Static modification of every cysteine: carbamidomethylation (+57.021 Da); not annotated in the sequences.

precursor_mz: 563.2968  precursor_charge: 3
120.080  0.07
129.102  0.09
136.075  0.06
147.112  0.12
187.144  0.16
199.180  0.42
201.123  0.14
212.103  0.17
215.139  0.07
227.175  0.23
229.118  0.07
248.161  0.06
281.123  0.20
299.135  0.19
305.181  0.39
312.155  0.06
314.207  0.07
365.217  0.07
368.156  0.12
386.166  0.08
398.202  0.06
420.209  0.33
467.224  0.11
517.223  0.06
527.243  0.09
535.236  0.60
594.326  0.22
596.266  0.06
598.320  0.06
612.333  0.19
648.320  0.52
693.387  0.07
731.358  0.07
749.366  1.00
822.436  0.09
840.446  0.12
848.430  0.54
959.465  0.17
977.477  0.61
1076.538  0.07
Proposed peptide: LLSPNSVEVTLDDGTK (99%)
Modifications: none; Monoisotopic mass: 1686.8676 Da; Mass error: +0.6 ppm; Cleavages seen: 12 of 15; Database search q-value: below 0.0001; Protein match: Glutathione reductase (SMACR_04094, A0A8S8ZM05); Location: 156-171; Protein's organism: Sordaria macrospora; Residues the ladder does not order: P4-S6
Assigned peaks: 147.11 y1 | 248.16 y2 | 305.18 y3 | 420.21 y4 | 535.24 y5 | 648.32 y6 | 749.37 y7 | 848.43 y8 | 977.48 y9 | 1076.54 y10 | 731.36 y14^2+ | 227.18 b2 | 314.21 b3 | 612.33 b6 | 840.45 b8 | 129.10 y1-H2O | 517.22 y5-H2O | 959.47 y9-H2O | 594.33 b6-H2O | 693.39 b7-H2O | 822.44 b8-H2O | 199.18 a2 | 187.14 TL-CO internal | 201.12 LS internal | 212.10 PN internal | 215.14 TL internal | 229.12 VE internal | 281.12 SPN-H2O internal | 299.14 SPN internal | 386.17 SPNS internal | 398.20 PNSV internal | 527.24 PNSVE internal

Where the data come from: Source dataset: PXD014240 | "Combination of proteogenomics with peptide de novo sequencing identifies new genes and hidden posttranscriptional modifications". Sampled organism(s): Sordaria macrospora. Recorded for this sample: strain: R19027 (wild type); genotype: wild type; genome: PRJNA391581; material: mycelium; time: 7 days; medium: BMM liquid medium; method: trypsin digestion, pH 8. Proteolysis: trypsin.